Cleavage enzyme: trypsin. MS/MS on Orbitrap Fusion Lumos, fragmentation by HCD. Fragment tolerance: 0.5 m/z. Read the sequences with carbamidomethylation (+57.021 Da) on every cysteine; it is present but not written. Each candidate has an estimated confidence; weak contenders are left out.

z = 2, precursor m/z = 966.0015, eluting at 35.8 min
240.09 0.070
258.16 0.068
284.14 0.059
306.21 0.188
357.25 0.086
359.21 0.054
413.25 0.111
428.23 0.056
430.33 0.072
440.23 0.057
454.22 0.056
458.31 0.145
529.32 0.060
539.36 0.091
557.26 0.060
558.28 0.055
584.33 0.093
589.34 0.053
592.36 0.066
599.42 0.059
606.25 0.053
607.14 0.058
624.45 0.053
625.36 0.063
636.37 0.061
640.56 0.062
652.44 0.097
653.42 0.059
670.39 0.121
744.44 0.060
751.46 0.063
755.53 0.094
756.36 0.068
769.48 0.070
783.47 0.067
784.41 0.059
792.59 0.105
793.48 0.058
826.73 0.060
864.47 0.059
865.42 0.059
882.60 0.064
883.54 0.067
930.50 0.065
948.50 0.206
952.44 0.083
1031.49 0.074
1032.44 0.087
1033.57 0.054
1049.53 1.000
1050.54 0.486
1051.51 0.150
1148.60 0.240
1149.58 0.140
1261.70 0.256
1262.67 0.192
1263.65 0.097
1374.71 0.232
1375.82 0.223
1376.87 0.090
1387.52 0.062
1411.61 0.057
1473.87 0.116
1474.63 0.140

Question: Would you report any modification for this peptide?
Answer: None to report.

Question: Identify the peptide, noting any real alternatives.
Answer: EKEAVIIVPPVGDYDMR (99%)

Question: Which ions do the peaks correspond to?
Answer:
240.09: b2-H2O
258.16: b2
306.21: y2
359.21: a3
430.33: a4
440.23: b4-H2O
458.31: b4
529.32: a5
539.36: b5-H2O
557.26: b5
584.33: y4
652.44: b6-H2O
670.39: b6
755.53: a7
756.36: y6
783.47: b7
882.60: b8
952.44: y8
1031.49: y9-H2O
1032.44: y9-NH3
1033.57: y9-NH3 13C
1049.53: y9
1050.54: y9 13C
1148.60: y10
1149.58: y10 13C
1261.70: y11
1262.67: y11 13C
1374.71: y12
1375.82: y12 13C
1473.87: y13

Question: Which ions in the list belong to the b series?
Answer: b2, b4, b5, b6, b7 and b8.

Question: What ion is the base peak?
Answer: mz=1049.53; ion=y9; description=the last 9 residues (PPVGDYDMR), charge 1+

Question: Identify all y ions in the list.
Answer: y2, y4, y6, y8, y9, y10, y11, y12 and y13.

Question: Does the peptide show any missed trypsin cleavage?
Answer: 1 left uncut: after K2.